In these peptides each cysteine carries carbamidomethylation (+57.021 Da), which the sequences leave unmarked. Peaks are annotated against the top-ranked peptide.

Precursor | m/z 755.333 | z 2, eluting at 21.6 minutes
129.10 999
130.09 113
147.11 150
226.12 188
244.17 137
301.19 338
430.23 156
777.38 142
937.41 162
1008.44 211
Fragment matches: 147.11 (y1), 244.17 (y2), 301.19 (y3), 430.23 (y4), 777.38 (y7), 937.41 (y8), 1008.44 (y9), 129.10 (y1-H2O), 130.09 (y1-NH3)
Ranked matches:
* EDKEACFAEEGPK 99%
Mods: only the fixed ones
Theoretical neutral mass: 1508.6453 Da
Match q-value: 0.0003
Species: Equus caballus
Observed mass: 1508.651 Da
Order not shown by the fragments: E1-E4, F7-E9

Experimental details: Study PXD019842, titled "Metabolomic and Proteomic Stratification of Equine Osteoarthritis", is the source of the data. Taxonomy: Equus caballus. Proteins were subjected to digestion with trypsin. Instrument | Q Exactive.